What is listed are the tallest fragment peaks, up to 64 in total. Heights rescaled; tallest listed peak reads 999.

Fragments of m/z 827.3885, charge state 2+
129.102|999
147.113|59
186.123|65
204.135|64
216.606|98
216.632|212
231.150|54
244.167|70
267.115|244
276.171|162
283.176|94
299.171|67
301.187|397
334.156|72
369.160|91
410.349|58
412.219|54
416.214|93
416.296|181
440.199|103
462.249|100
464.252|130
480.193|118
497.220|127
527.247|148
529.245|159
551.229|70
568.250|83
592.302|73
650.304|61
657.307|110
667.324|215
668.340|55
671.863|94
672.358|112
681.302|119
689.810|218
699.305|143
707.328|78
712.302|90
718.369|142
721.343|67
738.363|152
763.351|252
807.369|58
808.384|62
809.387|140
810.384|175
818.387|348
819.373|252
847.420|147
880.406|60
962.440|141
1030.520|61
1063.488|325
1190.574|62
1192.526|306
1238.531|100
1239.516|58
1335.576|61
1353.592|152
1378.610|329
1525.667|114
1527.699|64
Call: KFWETDESSKDGPK
Est. probability: 0.99
Could also be: none close
Molecular formula: C73H108N18O26
Calculated mass: 1652.7682 Da
Cleavages seen: 11 of 13
Source protein: Pumilio homolog 1 (Pum1, Q80U78)
Residues: 151-164
Organism: Mus musculus
Order not shown by the fragments: S8-K10
Peak assignments:
129.102|999 = y1-H2O
147.113|59 = y1
186.123|65 = ?
204.135|64 = ?
216.606|98 = ?
216.632|212 = ?
231.150|54 = ?
244.167|70 = y2
267.115|244 = ?
276.171|162 = b2
283.176|94 = y3-H2O
299.171|67 = ?
301.187|397 = y3
334.156|72 = ?
369.160|91 = ?
410.349|58 = ?
412.219|54 = ?
416.214|93 = y4
416.296|181 = ?
440.199|103 = ?
462.249|100 = b3
464.252|130 = ?
480.193|118 = ?
497.220|127 = ?
527.247|148 = ?
529.245|159 = ?
551.229|70 = ?
568.250|83 = ?
592.302|73 = ?
650.304|61 = ?
657.307|110 = ?
667.324|215 = ?
668.340|55 = ?
671.863|94 = ?
672.358|112 = ?
681.302|119 = y12-NH3++
689.810|218 = y12++
699.305|143 = ?
707.328|78 = ?
712.302|90 = ?
718.369|142 = y7
721.343|67 = ?
738.363|152 = ?
763.351|252 = y13++
807.369|58 = b6
808.384|62 = ?
809.387|140 = ?
810.384|175 = ?
818.387|348 = precursor-H2O++
819.373|252 = ?
847.420|147 = y8
880.406|60 = ?
962.440|141 = y9
1030.520|61 = ?
1063.488|325 = y10
1190.574|62 = ?
1192.526|306 = y11
1238.531|100 = ?
1239.516|58 = ?
1335.576|61 = b11-H2O
1353.592|152 = b11
1378.610|329 = y12
1525.667|114 = y13
1527.699|64 = ?

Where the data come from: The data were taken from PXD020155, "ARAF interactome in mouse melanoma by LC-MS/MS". The analysed material came from Mus musculus. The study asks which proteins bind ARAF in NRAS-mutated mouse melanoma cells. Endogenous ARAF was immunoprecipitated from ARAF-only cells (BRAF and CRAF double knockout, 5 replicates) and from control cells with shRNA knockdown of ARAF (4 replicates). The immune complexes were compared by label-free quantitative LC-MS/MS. Conditions of this sample: strain: NRAS-mutated mouse melanoma cells; material: cultured melanoma cells; medium: HAM F-12 with 10% fetal bovine serum; extract: anti-ARAF immunoprecipitation, on-bead tryptic digest. Protease: trypsin. Data were collected with HCD fragmentation on Q Exactive HF-X.